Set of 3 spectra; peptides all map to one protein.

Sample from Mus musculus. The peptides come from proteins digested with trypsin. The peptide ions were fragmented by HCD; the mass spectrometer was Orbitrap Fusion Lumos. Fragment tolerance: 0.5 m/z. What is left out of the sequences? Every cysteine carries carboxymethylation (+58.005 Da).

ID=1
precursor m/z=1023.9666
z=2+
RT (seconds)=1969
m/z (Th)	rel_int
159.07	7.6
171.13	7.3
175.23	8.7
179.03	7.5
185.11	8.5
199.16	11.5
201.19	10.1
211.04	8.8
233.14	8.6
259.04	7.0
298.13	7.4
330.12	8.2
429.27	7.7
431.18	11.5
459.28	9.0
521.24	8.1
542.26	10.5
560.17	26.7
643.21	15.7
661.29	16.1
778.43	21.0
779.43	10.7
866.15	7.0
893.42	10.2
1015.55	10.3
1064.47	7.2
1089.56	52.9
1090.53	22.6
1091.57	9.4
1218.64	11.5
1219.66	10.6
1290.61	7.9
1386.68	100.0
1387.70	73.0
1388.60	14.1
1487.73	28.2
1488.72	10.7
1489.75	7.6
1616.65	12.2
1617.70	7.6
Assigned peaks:
175.23,y1
521.24,y4
778.43,y6
893.42,y7
1089.56,y9
1218.64,y10
1386.68,y12
1487.73,y13
1616.65,y14
199.16,b2
431.18,b4
560.17,b5
661.29,b6
542.26,b5-18
643.21,b6-18
171.13,a2
159.07,immonium W
779.43,y6+i
1090.53,y9+i
1219.66,y10+i
1387.70,y12+i
1488.72,y13+i
1617.70,y14+i
Top candidate: TPCAETPAEPVDWAFAQR (prob. 99%)

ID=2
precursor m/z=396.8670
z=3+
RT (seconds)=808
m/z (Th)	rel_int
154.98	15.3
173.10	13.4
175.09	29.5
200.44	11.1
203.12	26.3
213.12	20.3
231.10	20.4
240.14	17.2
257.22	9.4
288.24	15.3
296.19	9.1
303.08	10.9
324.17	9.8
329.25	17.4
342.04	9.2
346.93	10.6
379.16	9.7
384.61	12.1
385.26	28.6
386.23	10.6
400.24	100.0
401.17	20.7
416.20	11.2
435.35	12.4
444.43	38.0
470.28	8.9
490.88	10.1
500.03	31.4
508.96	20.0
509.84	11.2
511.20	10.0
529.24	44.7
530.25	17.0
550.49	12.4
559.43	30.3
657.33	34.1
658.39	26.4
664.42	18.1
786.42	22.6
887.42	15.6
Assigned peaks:
175.09,y1
303.08,y2
400.24,y3
529.24,y4
657.33,y5
329.25,y5^2
786.42,y6
887.42,y7
444.43,y7^2
508.96,y8^2
559.43,y9^2
173.10,b2
511.20,y4-18
154.98,b2-18
401.17,y3+i
530.25,y4+i
Top candidate: ATETEKEPQR (prob. 99%)

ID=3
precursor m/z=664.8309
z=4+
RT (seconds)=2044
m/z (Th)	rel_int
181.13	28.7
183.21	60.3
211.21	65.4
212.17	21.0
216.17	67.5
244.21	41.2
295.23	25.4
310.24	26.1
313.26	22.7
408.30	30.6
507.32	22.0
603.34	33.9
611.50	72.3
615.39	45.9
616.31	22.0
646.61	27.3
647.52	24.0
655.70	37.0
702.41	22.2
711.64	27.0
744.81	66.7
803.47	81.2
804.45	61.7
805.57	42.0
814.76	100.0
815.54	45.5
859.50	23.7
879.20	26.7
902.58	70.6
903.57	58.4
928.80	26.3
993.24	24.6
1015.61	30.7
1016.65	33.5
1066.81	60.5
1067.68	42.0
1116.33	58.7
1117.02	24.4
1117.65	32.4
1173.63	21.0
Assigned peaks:
211.21,y3^2
615.39,y5
859.50,y7
879.20,y14^2
928.80,y15^2
993.24,y16^2
1066.81,y17^2
711.64,y17^3
1116.33,y18^2
744.81,y18^3
814.76,y20^3
216.17,b2
313.26,b3
295.23,b3-18
408.30,b4-18
507.32,b5-18
616.31,y5+i
Top candidate: SQPIVFEVFGHYQQHPFPPLCK (prob. 99%)

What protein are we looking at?
Kinesin-like protein KIF1A (Kif1a, P33173).